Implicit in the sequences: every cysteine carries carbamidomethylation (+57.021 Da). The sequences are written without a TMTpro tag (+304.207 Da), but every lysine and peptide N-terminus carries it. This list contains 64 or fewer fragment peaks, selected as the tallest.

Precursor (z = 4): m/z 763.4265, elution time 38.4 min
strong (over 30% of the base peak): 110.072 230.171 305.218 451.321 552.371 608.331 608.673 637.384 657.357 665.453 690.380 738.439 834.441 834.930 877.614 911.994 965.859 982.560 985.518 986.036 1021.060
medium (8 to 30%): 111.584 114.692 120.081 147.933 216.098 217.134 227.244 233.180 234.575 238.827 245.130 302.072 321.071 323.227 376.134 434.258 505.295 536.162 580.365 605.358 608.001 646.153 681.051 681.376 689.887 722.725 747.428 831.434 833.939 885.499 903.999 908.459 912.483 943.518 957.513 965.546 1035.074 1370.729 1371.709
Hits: {"EALEQKDREDFVPFTGEK": "very high"}
Mods: only the fixed ones; Elemental formula: C118[13C]21H219N27[15N]6O42; Precursor error: +7.4 ppm; Matched intensity: 46%; Bonds covered: 11 of 17; Source protein: Tropomodulin-2 (Tmod2, Q9JKK7); Precursor neutral mass: 3049.677 Da
Ions assigned: y1 at 451.321, y2 at 580.365, y3 at 637.384, y4 at 738.439, y5 at 885.499, y6 at 982.560, b1 at 434.258, b2 at 505.295, b4 at 747.428, b10^2 at 911.994, b10^3 at 608.331, b11^2 at 985.518, b11^3 at 657.357, b12^2 at 1035.074, b12^3 at 690.380, b13^3 at 722.725, internal PF-CO at 217.134, internal PF at 245.130, immonium F at 120.081, tag ion at 305.218

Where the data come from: Material from Mus musculus was analysed. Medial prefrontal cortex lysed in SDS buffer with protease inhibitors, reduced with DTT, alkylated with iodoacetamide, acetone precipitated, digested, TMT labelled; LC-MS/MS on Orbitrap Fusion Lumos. Peptides were generated by digestion with trypsin. The peptides were measured on Orbitrap Fusion Lumos.